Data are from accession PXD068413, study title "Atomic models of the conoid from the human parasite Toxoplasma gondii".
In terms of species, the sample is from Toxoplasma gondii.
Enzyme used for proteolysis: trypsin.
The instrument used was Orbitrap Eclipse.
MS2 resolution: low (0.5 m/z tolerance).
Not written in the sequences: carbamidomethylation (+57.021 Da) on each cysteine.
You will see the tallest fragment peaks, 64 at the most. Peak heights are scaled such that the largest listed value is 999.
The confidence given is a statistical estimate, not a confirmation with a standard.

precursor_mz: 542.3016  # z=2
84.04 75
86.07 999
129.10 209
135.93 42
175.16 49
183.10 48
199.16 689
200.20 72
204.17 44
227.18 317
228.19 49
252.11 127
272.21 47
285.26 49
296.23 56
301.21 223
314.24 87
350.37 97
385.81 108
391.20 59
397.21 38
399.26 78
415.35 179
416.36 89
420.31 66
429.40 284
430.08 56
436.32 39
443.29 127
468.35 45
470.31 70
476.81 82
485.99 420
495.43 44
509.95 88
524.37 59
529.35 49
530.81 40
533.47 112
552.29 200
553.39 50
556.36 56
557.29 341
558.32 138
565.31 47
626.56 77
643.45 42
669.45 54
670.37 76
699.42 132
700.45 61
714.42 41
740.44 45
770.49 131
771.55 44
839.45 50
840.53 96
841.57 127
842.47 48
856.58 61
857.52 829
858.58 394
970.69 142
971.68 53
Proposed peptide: ILSAFHNPGK - 0.99
Modified residues: none
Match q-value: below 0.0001
Protein match: Transmembrane protein (TGME49_290030, A0A125YIW7)
Location: 132-141
Order not fixed by the main ion series: G9-K10
Peak labels: 129.10 (y1-H2O), 199.16 (a2), 204.17 (y2), 227.18 (b2), 296.23 (b3-H2O), 301.21 (y3), 314.24 (b3), 350.37 (y6 2+), 385.81 (y7 2+), 397.21 (y4-H2O), 415.35 (y4), 429.40 (y8 2+), 476.81 (y9-H2O 2+), 485.99 (y9 2+), 533.47 (p-H2O 2+), 552.29 (y5), 553.39 (y5 isotope), 669.45 (b6), 699.42 (y6), 700.45 (y6 isotope), 770.49 (y7), 771.55 (y7 isotope), 839.45 (y8-H2O), 840.53 (y8-NH3), 857.52 (y8), 858.58 (y8 isotope), 970.69 (y9), 971.68 (y9 isotope)